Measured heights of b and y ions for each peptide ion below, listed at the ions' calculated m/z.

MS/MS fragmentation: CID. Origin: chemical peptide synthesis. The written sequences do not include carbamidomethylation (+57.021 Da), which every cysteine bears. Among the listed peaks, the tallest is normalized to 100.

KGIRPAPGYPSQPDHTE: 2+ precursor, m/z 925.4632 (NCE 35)
299.208   1 b3
386.167   20 y3
389.240   1 b8++
455.309   12 b4
501.194   2 y4
519.298   1 b10++
537.230   1 y9++
552.362   1 b5
598.247   38 y5
614.267   1 y11++
623.399   18 b6
626.844   1 b12++
698.312   1 y13++
720.452   2 b7
726.305   2 y6
732.883   8 b14++
776.363   5 y14++
777.473   7 b8
801.413   62 b15++
813.337   5 y7
832.905   7 y15++
851.937   77 b16++
861.416   68 y16++
910.390   44 y8
940.536   57 b9
1037.589   5 b10
1073.453   4 y9
1124.621   10 b11
1130.475   4 y10
1227.528   22 y11
1252.680   100 b12
1298.565   1 y12
1349.732   2 b13
1395.618   17 y13
1464.759   73 b14
1551.719   1 y14
1601.818   1 b15
1664.803   1 y15
1702.866   1 b16
1721.824   1 y16

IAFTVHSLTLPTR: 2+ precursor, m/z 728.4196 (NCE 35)
276.167   1 y2
332.197   2 b3
373.219   25 y3
394.237   1 y7++
433.245   4 b4
462.767   14 y8++
486.303   17 y4
512.301   4 y9++
532.313   6 b5
542.313   1 b10++
562.825   11 y10++
587.351   22 y5
590.840   1 b11++
636.359   44 y11++
641.364   5 b12++
669.372   20 b6
671.878   10 y12++
700.435   18 y6
756.404   8 b7
787.467   53 y7
869.488   7 b8
924.526   100 y8
970.536   10 b9
1023.595   17 y9
1083.620   9 b10
1124.642   7 y10
1180.672   1 b11
1271.711   3 y11
1281.720   1 b12
1342.748   1 y12

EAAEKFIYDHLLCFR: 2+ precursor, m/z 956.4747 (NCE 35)
272.124   1 b3
322.187   3 y2
395.211   1 b7++
401.167   5 b4
476.742   1 b8++
482.218   14 y3
529.262   4 b5
534.256   1 b9++
562.271   1 y8++
595.302   17 y4
602.785   1 b10++
618.813   1 y9++
659.327   8 b11++
676.330   13 b6
708.386   14 y5
715.869   1 b12++
756.395   28 y11++
789.414   14 b7
845.445   100 y6
856.435   12 y13++
869.419   2 b14++
891.953   14 y14++
960.472   5 y7
1067.504   21 b9
1123.535   67 y8
1204.563   5 b10
1236.619   48 y9
1317.647   8 b11
1383.688   48 y10
1430.731   8 b12
1511.783   5 y11
1590.762   2 b13
1640.825   1 y12
1711.862   1 y13
1737.830   2 b14
1782.900   1 y14

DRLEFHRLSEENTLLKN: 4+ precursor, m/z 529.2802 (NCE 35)
187.624   3 y3++
193.113   1 b3++
257.635   5 b4++
261.156   16 y2
266.801   1 b6+++
318.835   1 b7+++
356.530   2 b8+++
385.540   8 b9+++
399.698   3 b6++
416.232   2 y7++
439.577   1 y11+++
477.749   8 b7++
480.753   3 y8++
487.324   67 y4
514.262   50 b4
524.269   1 y9++
534.286   31 y13+++
534.291   31 b8++
577.300   1 y14+++
577.807   6 b9++
588.372   29 y5
618.655   6 b15+++
642.328   24 b10++
658.862   3 y11++
702.414   9 y6
706.849   45 b11++
727.392   7 y12++
763.871   55 b12++
798.389   1 b6
800.926   1 y13++
814.395   100 b13++
831.457   2 y7
865.447   1 y14++
870.937   28 b14++
927.479   44 b15++
954.490   1 b7
960.500   1 y8
991.526   1 b16++
1047.532   1 y9
1067.574   1 b8
1154.607   1 b9
1160.616   1 y10
1412.692   1 b11
1526.735   1 b12

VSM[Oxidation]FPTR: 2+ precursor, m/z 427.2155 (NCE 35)
175.119   3 y1
187.108   17 b2
276.167   4 y2
334.143   89 b3
334.165   89 y5++
373.219   61 y3
377.681   52 y6++
481.212   20 b4
520.288   100 y4
578.264   2 b5
667.323   71 y5
679.312   2 b6
754.355   37 y6